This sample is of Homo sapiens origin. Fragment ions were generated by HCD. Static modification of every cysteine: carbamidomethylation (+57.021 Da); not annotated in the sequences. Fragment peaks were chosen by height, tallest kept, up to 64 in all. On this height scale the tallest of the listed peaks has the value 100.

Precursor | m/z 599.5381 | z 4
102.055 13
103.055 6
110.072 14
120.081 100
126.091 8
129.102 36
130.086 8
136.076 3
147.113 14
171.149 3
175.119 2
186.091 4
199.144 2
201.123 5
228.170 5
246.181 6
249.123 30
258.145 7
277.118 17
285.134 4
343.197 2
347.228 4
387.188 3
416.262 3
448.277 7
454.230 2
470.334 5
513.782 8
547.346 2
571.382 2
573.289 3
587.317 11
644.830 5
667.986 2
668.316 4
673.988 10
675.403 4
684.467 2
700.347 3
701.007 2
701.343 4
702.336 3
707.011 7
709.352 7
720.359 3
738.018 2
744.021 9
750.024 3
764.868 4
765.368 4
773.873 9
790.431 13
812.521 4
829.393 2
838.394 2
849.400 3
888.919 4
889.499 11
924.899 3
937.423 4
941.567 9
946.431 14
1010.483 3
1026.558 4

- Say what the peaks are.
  {"147.113": "y1 +K", "246.181": "y2 +V", "347.228": "y3 +T", "448.277": "y4 +T", "547.346": "y5 +V", "675.403": "y6 +Q", "790.431": "y7 +D", "889.499": "y8 +V", "1026.558": "y9 +H", "513.782": "y9++", "587.317": "y10++ +F", "644.830": "y11++ +D", "709.352": "y12++ +E", "773.873": "y13++ +E", "838.394": "y14++ +E", "888.919": "y15++ +T", "946.431": "y16++ +D", "1010.483": "y17++ +K", "673.988": "y17+++", "707.011": "y18+++ +V", "750.024": "y19+++ +E", "277.118": "b2 +FE", "720.359": "b6", "849.400": "b7 +E", "924.899": "b15++", "129.102": "y1-H2O", "130.086": "y1-NH3", "228.170": "y2-H2O", "700.347": "y12-H2O++", "764.868": "y13-H2O++", "829.393": "y14-H2O++", "937.423": "y16-H2O++", "249.123": "a2", "201.123": "internal VT", "285.134": "internal FH", "343.197": "internal VKD", "102.055": "Imm-E", "110.072": "Imm-H", "120.081": "Imm-F", "765.368": "y13-H2O++ M+1"}

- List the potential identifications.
  * FEVKDTEEEDFHVDQVTTVK	very strong